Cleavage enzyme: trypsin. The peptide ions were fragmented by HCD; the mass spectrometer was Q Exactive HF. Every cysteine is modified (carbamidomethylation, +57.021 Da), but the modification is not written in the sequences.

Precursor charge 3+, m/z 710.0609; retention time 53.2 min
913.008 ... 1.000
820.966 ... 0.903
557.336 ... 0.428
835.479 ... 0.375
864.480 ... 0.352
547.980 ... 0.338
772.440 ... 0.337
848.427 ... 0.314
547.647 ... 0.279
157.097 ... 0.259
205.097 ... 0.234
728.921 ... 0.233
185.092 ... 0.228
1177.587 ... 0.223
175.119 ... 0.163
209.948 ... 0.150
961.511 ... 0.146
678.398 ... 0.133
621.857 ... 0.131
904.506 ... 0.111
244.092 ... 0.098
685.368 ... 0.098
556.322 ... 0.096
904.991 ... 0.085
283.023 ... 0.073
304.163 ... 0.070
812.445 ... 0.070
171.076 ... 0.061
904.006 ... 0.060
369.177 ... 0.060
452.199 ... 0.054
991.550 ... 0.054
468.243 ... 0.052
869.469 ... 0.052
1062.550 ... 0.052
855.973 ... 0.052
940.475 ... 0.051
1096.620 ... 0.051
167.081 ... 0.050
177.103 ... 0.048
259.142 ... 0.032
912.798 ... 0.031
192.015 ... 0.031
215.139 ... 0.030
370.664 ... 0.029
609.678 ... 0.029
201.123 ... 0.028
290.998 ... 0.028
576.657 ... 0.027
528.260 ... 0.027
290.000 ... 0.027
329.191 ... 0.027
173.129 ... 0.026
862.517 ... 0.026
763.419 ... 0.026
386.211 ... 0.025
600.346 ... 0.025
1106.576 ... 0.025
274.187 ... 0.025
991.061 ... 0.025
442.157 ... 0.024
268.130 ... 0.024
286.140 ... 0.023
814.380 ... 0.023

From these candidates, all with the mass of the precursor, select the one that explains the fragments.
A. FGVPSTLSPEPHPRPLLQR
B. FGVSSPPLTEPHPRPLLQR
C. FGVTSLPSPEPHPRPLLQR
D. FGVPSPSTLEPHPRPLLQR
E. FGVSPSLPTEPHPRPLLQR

Answer: D, FGVPSPSTLEPHPRPLLQR. Count of matched b and y ions: 9 for A, 8 for B, 7 for C, 12 for D and 8 for E.

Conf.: very strong
Annotation: int. GV at 157.097, int. PS-H2O at 167.081, y1 at 175.119, a2 at 177.103, int. PS at 185.092, b2 at 205.097, int. TL at 215.139, int. PST-H2O at 268.130, int. PST at 286.140, b3 at 304.163, int. PSPS at 369.177, y9++ at 557.336, y10++ at 621.857, y11++ at 678.398, y12++ at 728.921, y13++ at 772.440, y14-NH3++ at 812.445, y14++ at 820.966, y15-NH3++ at 855.973, y15++ at 864.480, y16-H2O++ at 904.006, y16-H2O++ iso1 at 904.506, b17-NH3++ at 904.991, y16++ at 913.008, y18++ at 991.061